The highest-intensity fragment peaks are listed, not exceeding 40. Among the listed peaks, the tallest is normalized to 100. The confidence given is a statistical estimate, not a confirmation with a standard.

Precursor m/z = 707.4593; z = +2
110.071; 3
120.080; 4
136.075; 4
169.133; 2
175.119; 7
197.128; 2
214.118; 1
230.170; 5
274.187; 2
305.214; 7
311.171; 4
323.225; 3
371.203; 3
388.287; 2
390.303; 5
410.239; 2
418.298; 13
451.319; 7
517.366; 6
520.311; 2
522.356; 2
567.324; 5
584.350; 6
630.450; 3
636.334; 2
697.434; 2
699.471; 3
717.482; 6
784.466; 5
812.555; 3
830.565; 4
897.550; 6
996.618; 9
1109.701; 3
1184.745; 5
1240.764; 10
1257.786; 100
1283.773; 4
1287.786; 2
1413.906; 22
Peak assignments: y1+ +R (175.119) | y2+ +V (274.187) | y5+ +PVN (584.350) | y6+ +L (697.434) | y7+ +S (784.466) | y8+ +L (897.550) | y9+ +V (996.618) | b1+ +(tmtpro)-L (418.298) | b2+ +V (517.366) | b3+ +L (630.450) | b4+ +S (717.482) | b5+ +L (830.565) | y3-NH3+ (371.203) | y5-NH3+ (567.324) | b4-H2O+ (699.471) | b5-H2O+ (812.555) | a1+ (390.303) | p+ (1413.906) | int. PVN (311.171) | int. PVNV (410.239) | whole tag (305.214)
Shortlist:
* (tmtpro)-LVLSLPVNVR (prob. 99%)
PTMs: a TMTpro tag on the N-terminus; Monoisotopic mass: 1412.9040 Da; Error: +0.1 ppm; Cleavages seen: 7 of 9; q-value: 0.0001; Source protein: DBH-like monooxygenase protein 1 (Moxd1, Q9CXI3); Position in protein: 540-549; Measured neutral mass: 1412.904 Da; Residues whose order the peaks leave open: P6-N8

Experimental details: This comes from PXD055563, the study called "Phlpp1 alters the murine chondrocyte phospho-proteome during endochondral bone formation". The analysed material came from Mus musculus. Digestion protease: trypsin. Spectra were acquired on Orbitrap Fusion Lumos.